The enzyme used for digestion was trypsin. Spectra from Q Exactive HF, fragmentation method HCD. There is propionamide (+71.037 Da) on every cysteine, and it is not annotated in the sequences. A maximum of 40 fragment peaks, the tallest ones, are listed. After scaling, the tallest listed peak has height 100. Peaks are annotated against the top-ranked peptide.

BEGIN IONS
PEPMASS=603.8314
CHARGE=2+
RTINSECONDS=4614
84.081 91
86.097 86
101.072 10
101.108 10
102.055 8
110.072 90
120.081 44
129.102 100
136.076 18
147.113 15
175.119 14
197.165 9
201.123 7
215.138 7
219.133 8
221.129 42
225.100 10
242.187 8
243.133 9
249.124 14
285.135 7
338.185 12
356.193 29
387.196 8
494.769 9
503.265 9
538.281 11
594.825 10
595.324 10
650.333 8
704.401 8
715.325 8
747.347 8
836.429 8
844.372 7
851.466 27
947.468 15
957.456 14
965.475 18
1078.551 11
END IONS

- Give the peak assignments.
  84.08 -> imm. K-NH3 | 110.07 -> imm. H | 86.10 -> imm. L/I | 120.08 -> imm. F | 356.19 -> y3 | 851.47 -> b7 | 965.48 -> y8 | 947.47 -> y8-H2O | 338.19 -> y3-H2O | 1078.55 -> y9 | 538.28 -> b9^2+ | 101.11 -> a1 | 595.32 -> p-NH3^2+ | 225.10 -> int. HS | 594.83 -> p-H2O^2+ | 494.77 -> b8^2+ | 243.13 -> int. LE | 503.27 -> y4 | 219.13 -> y2 | 242.19 -> b2 | 102.06 -> imm. E | 704.40 -> b6 | 650.33 -> y5 | 836.43 -> y7 | 201.12 -> y2-H2O | 285.14 -> int. FH | 215.14 -> int. LE-CO

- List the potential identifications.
  KLESVFFHSL [secure]

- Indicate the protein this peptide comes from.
  Serum response factor-binding protein 1 (SRFBP1, Q8NEF9), residues 339 to 348.